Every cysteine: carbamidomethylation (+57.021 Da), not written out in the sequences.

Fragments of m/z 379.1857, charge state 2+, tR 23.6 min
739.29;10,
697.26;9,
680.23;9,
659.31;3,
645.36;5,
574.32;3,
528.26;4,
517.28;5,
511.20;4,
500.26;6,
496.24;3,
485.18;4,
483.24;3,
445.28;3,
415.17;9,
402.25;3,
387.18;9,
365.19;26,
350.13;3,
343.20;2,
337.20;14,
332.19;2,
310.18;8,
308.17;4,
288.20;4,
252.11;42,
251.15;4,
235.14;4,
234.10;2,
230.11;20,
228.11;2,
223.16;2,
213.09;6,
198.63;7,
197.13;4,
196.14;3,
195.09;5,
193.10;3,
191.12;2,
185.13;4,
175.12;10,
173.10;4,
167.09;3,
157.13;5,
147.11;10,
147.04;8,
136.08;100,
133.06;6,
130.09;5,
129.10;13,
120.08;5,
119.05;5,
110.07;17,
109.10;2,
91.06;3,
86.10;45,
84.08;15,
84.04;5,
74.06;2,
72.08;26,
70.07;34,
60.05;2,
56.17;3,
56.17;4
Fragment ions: nothing assigned
Match: unknown

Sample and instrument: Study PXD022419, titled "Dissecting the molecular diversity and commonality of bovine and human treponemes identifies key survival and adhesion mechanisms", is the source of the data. Conditions of this sample: organism: Treponema phagedenis; material: cell pellet. Protease: trypsin. Spectra from Q Exactive.